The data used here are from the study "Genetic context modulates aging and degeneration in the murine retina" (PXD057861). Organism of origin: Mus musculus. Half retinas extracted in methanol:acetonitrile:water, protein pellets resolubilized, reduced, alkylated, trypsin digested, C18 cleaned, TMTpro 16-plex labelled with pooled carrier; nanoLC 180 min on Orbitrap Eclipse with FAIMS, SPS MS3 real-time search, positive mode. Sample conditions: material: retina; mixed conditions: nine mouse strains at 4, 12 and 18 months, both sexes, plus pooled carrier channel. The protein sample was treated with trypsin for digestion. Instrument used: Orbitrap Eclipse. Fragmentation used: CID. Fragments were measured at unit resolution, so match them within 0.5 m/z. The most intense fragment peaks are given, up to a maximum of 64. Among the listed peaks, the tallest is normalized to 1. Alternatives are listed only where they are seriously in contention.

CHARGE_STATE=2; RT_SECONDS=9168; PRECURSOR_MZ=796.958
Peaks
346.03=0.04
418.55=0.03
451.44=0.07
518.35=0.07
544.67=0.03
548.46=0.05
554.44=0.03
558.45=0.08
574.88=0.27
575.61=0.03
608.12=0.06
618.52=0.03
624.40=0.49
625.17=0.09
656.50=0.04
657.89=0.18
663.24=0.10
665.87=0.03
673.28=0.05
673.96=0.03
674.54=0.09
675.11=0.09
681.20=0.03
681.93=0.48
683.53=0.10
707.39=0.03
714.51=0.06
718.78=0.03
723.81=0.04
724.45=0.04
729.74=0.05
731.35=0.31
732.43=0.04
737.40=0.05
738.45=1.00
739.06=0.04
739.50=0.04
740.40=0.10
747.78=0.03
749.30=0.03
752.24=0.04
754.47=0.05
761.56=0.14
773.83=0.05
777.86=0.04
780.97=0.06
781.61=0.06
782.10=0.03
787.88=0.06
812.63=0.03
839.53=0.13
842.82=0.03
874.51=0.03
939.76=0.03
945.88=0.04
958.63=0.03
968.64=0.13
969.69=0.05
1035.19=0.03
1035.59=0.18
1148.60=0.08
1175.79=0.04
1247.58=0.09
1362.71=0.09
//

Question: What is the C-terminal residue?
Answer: Valine [V].

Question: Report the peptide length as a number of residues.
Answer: 11 residues long.

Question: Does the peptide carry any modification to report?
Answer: Yes, as follows: a TMTpro tag on the N-terminus and carbamidomethylation on C3.

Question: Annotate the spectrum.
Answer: 346.03 y3; 558.45 y5; 674.54 b3-H2O; 754.47 y7; 839.53 b4; 1035.59 b6; 1148.60 b7; 1175.79 y10; 1247.58 b8; 1362.71 b9

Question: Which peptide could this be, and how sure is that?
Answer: [TMTpro]-LNC[Carbamidomethyl]FPVLVDIV (99%)

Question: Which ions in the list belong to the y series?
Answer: y3, y5, y7 and y10.